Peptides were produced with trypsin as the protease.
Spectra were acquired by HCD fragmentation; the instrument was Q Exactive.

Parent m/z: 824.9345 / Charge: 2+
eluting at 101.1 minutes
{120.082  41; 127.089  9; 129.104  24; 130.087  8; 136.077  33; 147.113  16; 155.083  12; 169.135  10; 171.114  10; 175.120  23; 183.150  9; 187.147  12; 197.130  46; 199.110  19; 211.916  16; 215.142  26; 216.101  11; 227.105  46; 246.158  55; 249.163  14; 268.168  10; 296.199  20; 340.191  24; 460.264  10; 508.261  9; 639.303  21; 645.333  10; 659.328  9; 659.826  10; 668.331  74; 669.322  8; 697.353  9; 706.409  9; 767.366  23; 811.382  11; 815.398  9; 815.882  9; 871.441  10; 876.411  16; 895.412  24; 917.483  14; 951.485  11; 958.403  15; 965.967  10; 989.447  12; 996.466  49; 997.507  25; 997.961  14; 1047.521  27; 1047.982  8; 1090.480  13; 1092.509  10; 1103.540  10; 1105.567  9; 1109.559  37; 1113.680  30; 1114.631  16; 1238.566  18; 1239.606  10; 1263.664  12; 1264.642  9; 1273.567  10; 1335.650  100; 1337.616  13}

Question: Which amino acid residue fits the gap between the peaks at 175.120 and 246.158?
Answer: The two peaks differ by 71.038; this matches alanine (A), residue mass 71.037.

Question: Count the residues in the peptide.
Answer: 14 residues in total.

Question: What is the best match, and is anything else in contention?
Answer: {"LTVPELTQQMFDAR": 0.99}

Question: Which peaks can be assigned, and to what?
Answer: 1335.650 [y11] | 668.331 [y11++] | 246.158 [y2] | 996.466 [y8] | 227.105 [int. PE] | 197.130 [b2-H2O] | 120.082 [F immonium] | 1109.559 [y9] | 215.142 [b2] | 895.412 [y7] | 340.191 [int. PEL] | 175.120 [y1] | 767.366 [y6] | 639.303 [y5] | 296.199 [b3-H2O] | 199.110 [int. PE-CO] | 187.147 [a2] | 659.826 [y11-NH3++] | 1092.509 [y9-NH3] | 508.261 [y4] | 659.328 [y11-H2O++]

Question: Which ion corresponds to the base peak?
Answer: The signal at m/z 1335.650 corresponds to y11, namely the last 11 residues (PELTQQMFDAR), charge 1+.

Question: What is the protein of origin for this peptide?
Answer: Tubulin beta-6 chain (TUBB6, Q9BUF5), residues 284 to 297.

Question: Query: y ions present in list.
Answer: y1, y2, y4, y5, y6, y7, y8, y9 and y11.